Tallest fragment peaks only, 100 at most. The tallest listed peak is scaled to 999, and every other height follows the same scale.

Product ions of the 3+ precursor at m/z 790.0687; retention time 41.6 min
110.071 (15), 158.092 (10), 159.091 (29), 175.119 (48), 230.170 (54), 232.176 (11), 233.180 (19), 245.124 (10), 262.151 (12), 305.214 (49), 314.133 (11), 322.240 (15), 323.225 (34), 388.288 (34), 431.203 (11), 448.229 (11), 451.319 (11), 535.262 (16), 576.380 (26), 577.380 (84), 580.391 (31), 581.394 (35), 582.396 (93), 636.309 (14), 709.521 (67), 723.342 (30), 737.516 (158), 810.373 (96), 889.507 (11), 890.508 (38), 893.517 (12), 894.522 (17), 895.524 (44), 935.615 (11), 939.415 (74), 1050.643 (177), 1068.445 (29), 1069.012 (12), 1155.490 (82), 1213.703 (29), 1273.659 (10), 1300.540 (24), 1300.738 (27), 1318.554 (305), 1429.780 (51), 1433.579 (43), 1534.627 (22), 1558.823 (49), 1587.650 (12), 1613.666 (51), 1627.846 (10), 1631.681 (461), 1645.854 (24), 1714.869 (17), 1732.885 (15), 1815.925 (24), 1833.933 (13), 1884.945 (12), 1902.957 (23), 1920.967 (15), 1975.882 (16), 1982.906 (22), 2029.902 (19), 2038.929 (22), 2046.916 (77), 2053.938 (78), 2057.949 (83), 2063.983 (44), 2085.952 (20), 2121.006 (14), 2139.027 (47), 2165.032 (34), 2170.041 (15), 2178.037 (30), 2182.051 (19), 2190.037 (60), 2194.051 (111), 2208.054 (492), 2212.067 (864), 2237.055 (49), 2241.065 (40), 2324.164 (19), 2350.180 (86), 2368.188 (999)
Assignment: [TMTpro]-K[TMTpro]PTDYSEESSTSWSR - very strong
Mass error: +0.1 ppm; Cleavages seen: 14 of 14; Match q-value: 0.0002; Stretches of unproven order: none
Peak labels: 158.092: y(1)-NH3, 159.091: Imm-W, 175.119: y(1), 245.124: y(2)-NH3, 262.151: y(2), 305.214: whole tag, 314.133: int. PTD, 431.203: y(3)-NH3, 448.229: y(3), 535.262: y(4), 636.309: y(5), 709.521: a(1), 723.342: y(6), 737.516: b(1), 810.373: y(7), 935.615: b(3), 939.415: y(8), 1050.643: b(4), 1155.490: y(10), 1213.703: b(5), 1300.540: y(11)-H2O, 1300.738: b(6), 1318.554: y(11), 1429.780: b(7), 1433.579: y(12), 1534.627: y(13), 1558.823: b(8), 1613.666: y(14)-H2O, 1627.846: b(9)-H2O, 1631.681: y(14), 1645.854: b(9), 1714.869: b(10)-H2O, 1732.885: b(10), 1815.925: b(11)-H2O, 1833.933: b(11), 1902.957: b(12)-H2O, 1920.967: b(12), 2368.188: precursor

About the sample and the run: Organism(s): Rattus norvegicus. Enzymatic digestion was performed using trypsin. The measurements were made on Q Exactive HF.